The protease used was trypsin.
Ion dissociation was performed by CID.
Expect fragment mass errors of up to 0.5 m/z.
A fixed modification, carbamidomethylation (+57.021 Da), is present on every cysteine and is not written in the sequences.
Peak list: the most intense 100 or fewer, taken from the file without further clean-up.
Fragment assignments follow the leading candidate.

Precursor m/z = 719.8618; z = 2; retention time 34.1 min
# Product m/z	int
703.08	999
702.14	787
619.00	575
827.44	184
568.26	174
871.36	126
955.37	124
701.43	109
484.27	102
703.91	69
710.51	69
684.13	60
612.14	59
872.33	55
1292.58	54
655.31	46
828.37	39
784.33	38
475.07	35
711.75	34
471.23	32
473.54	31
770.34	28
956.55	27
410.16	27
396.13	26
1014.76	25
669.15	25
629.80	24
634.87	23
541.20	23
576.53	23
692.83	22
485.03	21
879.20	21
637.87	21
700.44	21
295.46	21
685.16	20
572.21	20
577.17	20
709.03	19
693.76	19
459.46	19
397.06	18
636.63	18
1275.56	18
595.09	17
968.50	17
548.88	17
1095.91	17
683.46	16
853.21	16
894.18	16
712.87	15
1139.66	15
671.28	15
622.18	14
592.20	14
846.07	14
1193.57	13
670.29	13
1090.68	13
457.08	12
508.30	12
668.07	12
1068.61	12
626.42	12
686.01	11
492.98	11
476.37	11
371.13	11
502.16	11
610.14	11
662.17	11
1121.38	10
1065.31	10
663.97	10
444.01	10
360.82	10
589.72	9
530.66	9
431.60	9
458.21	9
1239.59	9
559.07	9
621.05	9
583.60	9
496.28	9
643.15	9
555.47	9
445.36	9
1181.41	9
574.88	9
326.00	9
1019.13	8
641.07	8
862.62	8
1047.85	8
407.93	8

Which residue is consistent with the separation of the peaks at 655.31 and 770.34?
A difference of 115.03 is observed; it matches aspartate (D), residue mass 115.03.

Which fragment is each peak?
471.23 -> y4, 484.27 -> b5, 568.26 -> y5, 612.14 -> b6, 619.00 -> y12^2, 655.31 -> y6, 669.15 -> b7, 670.29 -> b7 M+1, 770.34 -> y7, 784.33 -> b8, 827.44 -> y8, 828.37 -> y8 M+1, 871.36 -> b9, 872.33 -> b9 M+1, 955.37 -> y9, 956.55 -> y9 M+1, 1292.58 -> b13

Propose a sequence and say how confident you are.
SDPALQGDSPPQVK (high)

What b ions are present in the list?
b5, b6, b7, b8, b9 and b13.

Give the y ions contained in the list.
y4, y5, y6, y7, y8, y9 and y12.